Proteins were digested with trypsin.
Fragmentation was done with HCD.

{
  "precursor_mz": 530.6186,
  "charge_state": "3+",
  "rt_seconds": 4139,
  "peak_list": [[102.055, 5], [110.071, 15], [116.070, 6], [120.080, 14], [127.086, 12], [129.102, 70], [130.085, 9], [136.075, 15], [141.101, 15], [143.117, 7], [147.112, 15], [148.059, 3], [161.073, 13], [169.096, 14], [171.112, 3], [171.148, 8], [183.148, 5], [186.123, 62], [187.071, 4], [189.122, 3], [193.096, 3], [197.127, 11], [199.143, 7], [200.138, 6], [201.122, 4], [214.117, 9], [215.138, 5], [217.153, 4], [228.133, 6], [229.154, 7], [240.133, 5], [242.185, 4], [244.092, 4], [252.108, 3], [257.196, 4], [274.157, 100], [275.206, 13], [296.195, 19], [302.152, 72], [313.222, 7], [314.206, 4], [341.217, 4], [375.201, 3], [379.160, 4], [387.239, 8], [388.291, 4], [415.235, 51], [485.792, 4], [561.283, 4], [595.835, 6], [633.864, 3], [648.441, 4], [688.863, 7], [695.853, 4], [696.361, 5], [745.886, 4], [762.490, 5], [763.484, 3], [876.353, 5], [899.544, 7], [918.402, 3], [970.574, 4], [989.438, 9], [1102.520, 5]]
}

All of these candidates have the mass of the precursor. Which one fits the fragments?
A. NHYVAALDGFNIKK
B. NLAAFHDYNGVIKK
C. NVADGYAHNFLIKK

C, namely NVADGYAHNFLIKK. Matched b and y ions: 4 for A, 4 for B and 11 for C.

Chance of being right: 0.99
Assignments:
147.11	y1
275.21	y2
388.29	y3
648.44	y5
762.49	y6
899.54	y7
970.57	y8
485.79	y8 2+
595.84	y10 2+
688.86	y12 2+
214.12	b2
129.10	y1-H2O
130.09	y1-NH3
257.20	y2-H2O
186.12	a2
244.09	int(ADG)
375.20	int(NFL)
110.07	imm(H)
120.08	imm(F)
136.08	imm(Y)